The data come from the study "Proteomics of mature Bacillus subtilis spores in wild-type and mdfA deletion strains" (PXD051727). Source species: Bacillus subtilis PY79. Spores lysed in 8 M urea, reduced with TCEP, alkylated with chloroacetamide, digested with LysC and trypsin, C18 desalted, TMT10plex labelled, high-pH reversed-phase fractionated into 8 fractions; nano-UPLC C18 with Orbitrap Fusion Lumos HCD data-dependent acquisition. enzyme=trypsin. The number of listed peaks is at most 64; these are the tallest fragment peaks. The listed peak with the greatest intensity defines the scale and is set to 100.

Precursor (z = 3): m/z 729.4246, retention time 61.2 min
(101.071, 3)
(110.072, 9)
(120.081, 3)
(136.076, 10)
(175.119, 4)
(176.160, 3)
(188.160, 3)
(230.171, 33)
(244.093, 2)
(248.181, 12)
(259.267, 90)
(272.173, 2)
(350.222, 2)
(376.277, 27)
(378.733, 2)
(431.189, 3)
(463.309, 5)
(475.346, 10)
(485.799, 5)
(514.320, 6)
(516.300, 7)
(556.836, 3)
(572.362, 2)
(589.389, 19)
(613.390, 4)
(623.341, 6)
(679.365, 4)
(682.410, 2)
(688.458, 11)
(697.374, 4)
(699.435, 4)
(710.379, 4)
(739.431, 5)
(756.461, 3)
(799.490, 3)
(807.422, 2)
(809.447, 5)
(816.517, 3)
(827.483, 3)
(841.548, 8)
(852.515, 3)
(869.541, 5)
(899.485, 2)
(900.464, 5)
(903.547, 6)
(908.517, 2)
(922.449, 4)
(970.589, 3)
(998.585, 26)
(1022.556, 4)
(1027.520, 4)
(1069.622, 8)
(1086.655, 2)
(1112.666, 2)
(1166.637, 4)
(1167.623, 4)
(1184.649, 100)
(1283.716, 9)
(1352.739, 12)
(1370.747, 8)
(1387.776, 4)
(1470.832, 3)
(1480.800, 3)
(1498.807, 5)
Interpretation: (+229.16)-RIAEGLEADVSQVNVK(+229.16)
Confidence: 0.99
Mods: a TMT 6/10/11-plex tag on the N-terminus and a TMT 6/10/11-plex tag on K16; Calculated mass: 2185.2472 Da; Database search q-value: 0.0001; Organism: Bacillus subtilis; Precursor neutral mass: 2185.252 Da; Order not fixed by the main ion series: R1-E4
Marked peaks:
(101.071, 3) [imm Q]
(110.072, 9) [?]
(120.081, 3) [?]
(136.076, 10) [?]
(175.119, 4) [?]
(176.160, 3) [?]
(188.160, 3) [?]
(230.171, 33) [intact tag]
(244.093, 2) [?]
(248.181, 12) [?]
(259.267, 90) [?]
(272.173, 2) [?]
(350.222, 2) [b4^2]
(376.277, 27) [y1]
(378.733, 2) [b5^2]
(431.189, 3) [?]
(463.309, 5) [?]
(475.346, 10) [y2]
(485.799, 5) [?]
(514.320, 6) [?]
(516.300, 7) [?]
(556.836, 3) [?]
(572.362, 2) [y3-NH3]
(589.389, 19) [y3]
(613.390, 4) [?]
(623.341, 6) [?]
(679.365, 4) [?]
(682.410, 2) [b4-NH3]
(688.458, 11) [y4]
(697.374, 4) [?]
(699.435, 4) [b4]
(710.379, 4) [?]
(739.431, 5) [b5-NH3]
(756.461, 3) [b5]
(799.490, 3) [y5-NH3]
(807.422, 2) [?]
(809.447, 5) [?]
(816.517, 3) [y5]
(827.483, 3) [?]
(841.548, 8) [a6]
(852.515, 3) [b6-NH3]
(869.541, 5) [b6]
(899.485, 2) [?]
(900.464, 5) [?]
(903.547, 6) [y6]
(908.517, 2) [?]
(922.449, 4) [?]
(970.589, 3) [a7]
(998.585, 26) [b7]
(1022.556, 4) [?]
(1027.520, 4) [?]
(1069.622, 8) [b8]
(1086.655, 2) [?]
(1112.666, 2) [?]
(1166.637, 4) [b9-H2O]
(1167.623, 4) [b9-NH3]
(1184.649, 100) [b9]
(1283.716, 9) [b10]
(1352.739, 12) [b11-H2O]
(1370.747, 8) [b11]
(1387.776, 4) [?]
(1470.832, 3) [?]
(1480.800, 3) [b12-H2O]
(1498.807, 5) [b12]
Apparently also in the isolation window: (+229.16)-GNIVDGDQIM(+15.99)YIC(+57.02)SK(+229.16)/3 at m/z 729.71, with 463.309 y2, 514.320 b3, 613.390 b4, 623.341 y3, 899.485 y5, 900.464 b7